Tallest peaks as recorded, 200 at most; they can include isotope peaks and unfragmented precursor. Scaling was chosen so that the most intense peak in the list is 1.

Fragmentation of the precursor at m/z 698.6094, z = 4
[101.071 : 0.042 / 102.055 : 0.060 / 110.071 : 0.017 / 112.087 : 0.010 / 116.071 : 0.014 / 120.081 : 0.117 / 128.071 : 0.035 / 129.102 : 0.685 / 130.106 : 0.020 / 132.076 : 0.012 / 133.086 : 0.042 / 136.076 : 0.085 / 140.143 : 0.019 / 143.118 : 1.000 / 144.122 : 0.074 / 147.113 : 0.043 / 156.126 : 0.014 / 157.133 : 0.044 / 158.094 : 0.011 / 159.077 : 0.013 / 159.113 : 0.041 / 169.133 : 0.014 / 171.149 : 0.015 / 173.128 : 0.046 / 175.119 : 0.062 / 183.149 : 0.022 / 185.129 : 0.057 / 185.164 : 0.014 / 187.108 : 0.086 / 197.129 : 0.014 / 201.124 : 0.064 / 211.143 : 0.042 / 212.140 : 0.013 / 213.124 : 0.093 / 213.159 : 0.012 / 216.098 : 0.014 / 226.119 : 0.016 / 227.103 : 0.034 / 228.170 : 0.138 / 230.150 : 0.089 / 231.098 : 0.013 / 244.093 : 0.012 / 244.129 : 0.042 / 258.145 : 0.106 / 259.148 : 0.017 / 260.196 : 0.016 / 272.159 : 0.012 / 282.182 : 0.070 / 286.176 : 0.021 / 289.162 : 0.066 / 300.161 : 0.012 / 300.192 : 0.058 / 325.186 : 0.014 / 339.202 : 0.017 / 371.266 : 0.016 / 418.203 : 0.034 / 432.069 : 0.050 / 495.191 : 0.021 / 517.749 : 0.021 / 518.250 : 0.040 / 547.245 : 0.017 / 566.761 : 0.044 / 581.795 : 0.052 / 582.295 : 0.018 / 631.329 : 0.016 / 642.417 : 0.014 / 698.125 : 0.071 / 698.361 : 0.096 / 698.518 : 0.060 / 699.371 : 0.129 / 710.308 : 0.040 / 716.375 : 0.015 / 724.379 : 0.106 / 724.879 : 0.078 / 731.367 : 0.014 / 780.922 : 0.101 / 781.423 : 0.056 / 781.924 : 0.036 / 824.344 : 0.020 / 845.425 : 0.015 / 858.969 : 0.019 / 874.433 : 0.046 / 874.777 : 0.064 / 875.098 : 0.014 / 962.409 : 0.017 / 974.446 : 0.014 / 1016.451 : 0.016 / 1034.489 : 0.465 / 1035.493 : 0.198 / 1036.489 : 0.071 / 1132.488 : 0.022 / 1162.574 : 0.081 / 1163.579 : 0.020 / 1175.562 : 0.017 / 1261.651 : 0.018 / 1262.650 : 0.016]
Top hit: (+57.02)-ISTDKETNEGVLSVVKPLNYEENR - 60% / ISTDKE(+57.02)TNEGVLSVVKPLNYEENR - 10% / ISTDKETNE(+57.02)GVLSVVKPLNYEENR - 5%
The site of the modification is ambiguous.
Observed mass: 2790.408 Da
Assigned peaks (top candidate):
m/z 102.06: imm E
m/z 112.09: imm R-NH3
m/z 136.08: imm Y
m/z 143.12: a1+
m/z 144.12: a1+ 13C
m/z 158.09: y1-NH3+
m/z 159.11: internal SV-CO
m/z 173.13: internal LS-CO
m/z 175.12: y1+
m/z 183.15: internal PL-CO
m/z 185.16: internal VL-CO
m/z 187.11: internal SV
m/z 201.12: internal LS
m/z 211.14: internal PL
m/z 213.16: internal VL
m/z 216.10: internal TN
m/z 228.17: internal VK
m/z 230.15: a2+
m/z 231.10: internal ET
m/z 244.09: internal NE
m/z 244.13: internal DK
m/z 258.15: b2+
m/z 259.15: b2+ 13C
m/z 282.18: internal VLS-H2O
m/z 286.18: internal SVV
m/z 289.16: y2+
m/z 300.19: internal VLS
m/z 325.19: internal PLN
m/z 418.20: y3+
m/z 517.75: y8++
m/z 547.25: y4+
m/z 566.76: b10++
m/z 581.80: y9++
m/z 582.30: y9++ 13C
m/z 631.33: y10++
m/z 710.31: y5+
m/z 724.38: y12++
m/z 724.88: y12++ 13C
m/z 780.92: y13++
m/z 781.42: y13++ 13C
m/z 781.92: y13++ 13C2
m/z 824.34: y6+
m/z 845.43: y22+++
m/z 858.97: y15++
m/z 874.43: y23+++
m/z 1034.49: y8+
m/z 1035.49: y8+ 13C
m/z 1036.49: y8+ 13C2
m/z 1162.57: y9+
m/z 1163.58: y9+ 13C
m/z 1261.65: y10+
m/z 1262.65: y10+ 13C

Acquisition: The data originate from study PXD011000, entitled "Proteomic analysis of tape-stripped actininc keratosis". The sample under study is from Homo sapiens. Sample conditions: material: skin stratum corneum (tape strip); clinical group: normal skin. Protease used: trypsin. Run on Q Exactive, fragmented with HCD.